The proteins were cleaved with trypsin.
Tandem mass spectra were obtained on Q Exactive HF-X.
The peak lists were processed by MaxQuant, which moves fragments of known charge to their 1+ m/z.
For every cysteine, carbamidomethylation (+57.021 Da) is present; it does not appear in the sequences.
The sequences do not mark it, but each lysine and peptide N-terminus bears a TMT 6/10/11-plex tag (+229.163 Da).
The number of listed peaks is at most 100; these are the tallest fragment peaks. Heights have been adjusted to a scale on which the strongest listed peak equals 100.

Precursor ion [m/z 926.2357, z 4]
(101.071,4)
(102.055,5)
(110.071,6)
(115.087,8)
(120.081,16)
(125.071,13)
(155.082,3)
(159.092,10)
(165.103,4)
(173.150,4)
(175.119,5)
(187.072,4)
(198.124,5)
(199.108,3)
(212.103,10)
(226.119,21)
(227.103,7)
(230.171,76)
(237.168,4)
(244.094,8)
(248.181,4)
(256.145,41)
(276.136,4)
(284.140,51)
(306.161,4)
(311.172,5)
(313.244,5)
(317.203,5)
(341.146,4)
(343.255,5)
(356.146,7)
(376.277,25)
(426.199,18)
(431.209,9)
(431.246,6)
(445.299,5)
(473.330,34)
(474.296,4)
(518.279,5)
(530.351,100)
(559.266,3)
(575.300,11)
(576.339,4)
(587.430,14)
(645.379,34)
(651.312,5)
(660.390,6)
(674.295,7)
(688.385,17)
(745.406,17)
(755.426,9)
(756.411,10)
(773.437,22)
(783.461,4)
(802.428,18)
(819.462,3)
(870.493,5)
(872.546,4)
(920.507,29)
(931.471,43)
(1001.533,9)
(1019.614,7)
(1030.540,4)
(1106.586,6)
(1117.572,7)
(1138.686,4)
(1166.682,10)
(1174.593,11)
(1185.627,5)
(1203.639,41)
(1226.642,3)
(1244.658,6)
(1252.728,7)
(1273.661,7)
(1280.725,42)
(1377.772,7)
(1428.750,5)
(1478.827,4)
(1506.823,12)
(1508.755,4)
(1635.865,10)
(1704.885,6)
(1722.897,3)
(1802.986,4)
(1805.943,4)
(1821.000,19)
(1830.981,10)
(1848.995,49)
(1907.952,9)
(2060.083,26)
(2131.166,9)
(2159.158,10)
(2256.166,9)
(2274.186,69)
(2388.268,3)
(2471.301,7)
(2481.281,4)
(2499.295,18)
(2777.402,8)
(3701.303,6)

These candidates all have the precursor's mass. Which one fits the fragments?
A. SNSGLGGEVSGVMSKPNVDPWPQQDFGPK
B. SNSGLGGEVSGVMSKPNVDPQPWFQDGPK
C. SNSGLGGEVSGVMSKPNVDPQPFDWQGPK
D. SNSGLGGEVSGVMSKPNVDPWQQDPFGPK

The answer is B, SNSGLGGEVSGVMSKPNVDPQPWFQDGPK. Tally of matched b and y ions: 22 for A, 27 for B, 24 for C and 21 for D.

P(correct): 0.99
Identified fragments:
  101.071 immonium Q
  102.055 immonium E
  120.081 immonium F
  155.082 internal-GP
  159.092 immonium W
  187.072 internal-GE
  198.124 internal-PQ-CO
  212.103 internal-PN
  226.119 internal-PQ
  230.171 intact tag
  237.168 y2++
  244.094 internal-QD
  256.145 internal-PW-CO
  276.136 internal-FQ
  284.140 internal-PW
  311.172 internal-PNV
  317.203 b1+
  341.146 internal-DPQ
  376.277 y1+
  426.199 internal-PNVD
  431.209 internal-PWF
  431.246 b2+
  445.299 internal-SK
  473.330 y2+
  518.279 b3+
  530.351 y3+
  559.266 internal-QPWF
  575.300 b4+
  576.339 internal-MSK
  645.379 y4+
  651.312 internal-PNVDPQ
  660.390 a5+
  674.295 internal-PWFQD
  688.385 b5+
  745.406 b6+
  755.426 y5-H2O+
  756.411 y5-NH3+
  773.437 y5+
  802.428 b7+
  920.507 y6+
  931.471 b8+
  1030.540 b9+
  1106.586 y7+
  1117.572 b10+
  1174.593 b11+
  1185.627 y8-H2O+
  1203.639 y8+
  1273.661 b12+
  1428.750 y10+
  1821.000 a15+
  1830.981 b15-H2O+
  1848.995 b15+
  2060.083 b17+
  2131.166 a18+
  2159.158 b18+
  2256.166 b19-H2O+
  2274.186 b19+
  2471.301 a21+
  2481.281 b21-H2O+
  2499.295 b21+